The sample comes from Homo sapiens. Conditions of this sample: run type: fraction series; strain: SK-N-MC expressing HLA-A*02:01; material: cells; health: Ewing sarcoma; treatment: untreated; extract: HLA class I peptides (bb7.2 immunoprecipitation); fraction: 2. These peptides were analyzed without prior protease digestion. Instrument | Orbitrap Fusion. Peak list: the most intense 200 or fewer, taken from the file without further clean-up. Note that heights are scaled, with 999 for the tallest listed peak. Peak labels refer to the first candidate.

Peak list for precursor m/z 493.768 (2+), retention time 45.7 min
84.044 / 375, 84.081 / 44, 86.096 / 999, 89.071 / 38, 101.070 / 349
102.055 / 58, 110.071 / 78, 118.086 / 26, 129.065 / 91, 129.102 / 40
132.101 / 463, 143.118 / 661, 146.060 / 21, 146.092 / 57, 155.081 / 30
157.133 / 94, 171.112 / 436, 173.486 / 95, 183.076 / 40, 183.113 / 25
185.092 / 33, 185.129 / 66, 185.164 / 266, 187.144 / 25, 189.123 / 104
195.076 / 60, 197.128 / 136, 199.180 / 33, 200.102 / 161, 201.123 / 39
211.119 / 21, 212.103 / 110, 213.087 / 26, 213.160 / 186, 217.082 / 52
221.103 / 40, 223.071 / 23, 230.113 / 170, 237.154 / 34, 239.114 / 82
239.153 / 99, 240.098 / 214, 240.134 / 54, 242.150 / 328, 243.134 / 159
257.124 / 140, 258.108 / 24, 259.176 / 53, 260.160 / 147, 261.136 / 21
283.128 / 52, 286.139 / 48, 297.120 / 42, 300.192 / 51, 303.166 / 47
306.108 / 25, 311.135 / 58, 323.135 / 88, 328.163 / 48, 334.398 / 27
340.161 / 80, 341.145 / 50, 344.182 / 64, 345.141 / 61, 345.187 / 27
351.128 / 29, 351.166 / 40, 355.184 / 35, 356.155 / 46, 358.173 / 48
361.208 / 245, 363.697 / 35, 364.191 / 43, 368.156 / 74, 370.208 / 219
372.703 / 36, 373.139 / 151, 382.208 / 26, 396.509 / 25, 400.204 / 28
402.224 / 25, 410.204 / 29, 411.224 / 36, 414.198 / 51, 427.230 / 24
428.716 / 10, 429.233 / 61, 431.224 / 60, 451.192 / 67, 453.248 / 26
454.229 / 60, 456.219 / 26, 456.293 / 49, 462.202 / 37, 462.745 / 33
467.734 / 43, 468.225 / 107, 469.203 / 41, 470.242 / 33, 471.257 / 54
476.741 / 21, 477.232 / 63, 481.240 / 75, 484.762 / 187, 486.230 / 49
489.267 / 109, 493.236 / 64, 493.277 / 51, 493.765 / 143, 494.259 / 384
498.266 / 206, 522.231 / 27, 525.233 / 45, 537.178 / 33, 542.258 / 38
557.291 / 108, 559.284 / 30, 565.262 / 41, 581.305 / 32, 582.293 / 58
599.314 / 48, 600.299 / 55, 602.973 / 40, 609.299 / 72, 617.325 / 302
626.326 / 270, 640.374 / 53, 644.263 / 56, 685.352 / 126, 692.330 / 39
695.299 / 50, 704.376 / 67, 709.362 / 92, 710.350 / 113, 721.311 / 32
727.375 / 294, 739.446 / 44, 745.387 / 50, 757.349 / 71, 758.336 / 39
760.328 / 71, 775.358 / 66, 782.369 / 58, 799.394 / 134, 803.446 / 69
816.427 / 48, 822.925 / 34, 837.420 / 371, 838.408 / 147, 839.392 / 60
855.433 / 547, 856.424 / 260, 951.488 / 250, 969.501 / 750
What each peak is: 84.044 (immonium Q-NH3) | 86.096 (immonium L/I) | 101.070 (immonium Q) | 132.101 (y1+) | 143.118 (a2+) | 157.133 (internal-LA-CO) | 171.112 (b2+) | 185.129 (internal-LA) | 200.102 (internal-AQ) | 212.103 (internal-QT-H2O) | 230.113 (internal-QT) | 242.150 (b3+) | 243.134 (y2-NH3+) | 257.124 (internal-QQ) | 260.160 (y2+) | 328.163 (internal-AQQ) | 340.161 (internal-QQT-H2O) | 344.182 (y3-NH3+) | 345.187 (y3-NH3+ isotope) | 358.173 (internal-QQT) | 361.208 (y3+) | 370.208 (b4+) | 456.219 (internal-AQQQ) | 471.257 (y4-H2O+) | 481.240 (b5-NH3+) | 484.762 (p-H2O++) | 486.230 (internal-QQQT) | 489.267 (y4+) | 493.765 (p++) | 498.266 (b5+) | 599.314 (y5-H2O+) | 600.299 (y5-NH3+) | 609.299 (b6-NH3+) | 617.325 (y5+) | 626.326 (b6+) | 709.362 (b7-H2O+) | 710.350 (b7-NH3+) | 727.375 (b7+) | 745.387 (y6+) | 799.394 (y7-NH3+) | 816.427 (y7+) | 837.420 (b8-H2O+) | 838.408 (b8-NH3+) | 855.433 (b8+)
Assignment: GLAQQQTQL
Estimated confidence: high
Other contenders: none close
Modified residues: none
Elemental formula: C41H71N13O15
Calculated monoisotopic mass: 985.5193 Da
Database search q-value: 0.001
Protein: Fatty acid synthase (FASN, P49327)
Position in protein: 2209-2217
Precursor neutral mass: 985.521 Da
Order not shown by the fragments: G1-L2
Likely also present: VLSEQQNGL, 2+, precursor 494.26. Ions: 189.123 (y2+) | 213.160 (b2+) | 300.192 (b3+) | 303.166 (y3+) | 429.233 (b4+) | 431.224 (y4+) | 557.291 (b5+) | 559.284 (y5+) | 685.352 (b6+) | 775.358 (y7+)